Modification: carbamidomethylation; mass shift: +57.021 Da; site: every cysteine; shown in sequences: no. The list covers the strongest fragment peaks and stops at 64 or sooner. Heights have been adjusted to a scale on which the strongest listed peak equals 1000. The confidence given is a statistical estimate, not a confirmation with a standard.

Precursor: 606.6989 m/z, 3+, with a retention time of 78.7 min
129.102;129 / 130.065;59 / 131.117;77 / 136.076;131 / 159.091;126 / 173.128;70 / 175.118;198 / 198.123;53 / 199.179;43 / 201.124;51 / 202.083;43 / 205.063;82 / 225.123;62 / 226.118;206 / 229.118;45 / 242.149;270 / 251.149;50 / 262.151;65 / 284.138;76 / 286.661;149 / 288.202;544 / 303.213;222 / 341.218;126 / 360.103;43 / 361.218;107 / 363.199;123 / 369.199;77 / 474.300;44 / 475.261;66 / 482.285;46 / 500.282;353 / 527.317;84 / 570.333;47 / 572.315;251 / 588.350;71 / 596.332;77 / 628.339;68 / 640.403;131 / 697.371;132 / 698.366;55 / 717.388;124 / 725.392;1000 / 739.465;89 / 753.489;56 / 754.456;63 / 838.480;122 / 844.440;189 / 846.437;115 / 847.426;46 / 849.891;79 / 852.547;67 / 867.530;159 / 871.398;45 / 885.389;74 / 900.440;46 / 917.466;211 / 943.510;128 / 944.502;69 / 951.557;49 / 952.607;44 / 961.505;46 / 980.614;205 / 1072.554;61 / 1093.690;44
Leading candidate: LQVLGKDLLLPQPDLR
Confidence in the match: 99%
Mods: none | Molecular formula: C83H144N22O23 | Theoretical neutral mass: 1817.0775 Da | Error: -1.4 ppm | Matched intensity: 47% | Cleavages seen: 9 of 15 | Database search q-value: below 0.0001 | From protein: Leucine-rich alpha-2-glycoprotein (LRG1, P02750) | Residues: 224-239 | Species: Homo sapiens | Stretches of unproven order: L1-Q2, L4-L8, P13-D14
Labelled peaks:
725.392 → y6
288.202 → y2
500.282 → y4
242.149 → b2
226.118 → int(PQ)
980.614 → b9
175.118 → y1
867.530 → b8
341.218 → b3
363.199 → y6++
838.480 → y7
628.339 → y5
225.123 → b2-NH3
198.123 → int(PQ-CO)
201.124 → int(DL-CO)
951.557 → y8
229.118 → int(DL)
1093.690 → b10

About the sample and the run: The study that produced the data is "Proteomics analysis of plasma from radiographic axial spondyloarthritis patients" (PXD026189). This sample is of Homo sapiens origin. Plasma depleted of six abundant proteins (Hu6 affinity cartridge), short SDS-PAGE migration, single band excised, trypsin digestion, label-free LC-MS/MS on Q Exactive HF. Recorded for this sample: material: depleted plasma; treatment: adalimumab; clinical group: axial spondyloarthritis, non-responder. The digestion used trypsin. The instrument in this experiment was Q Exactive HF.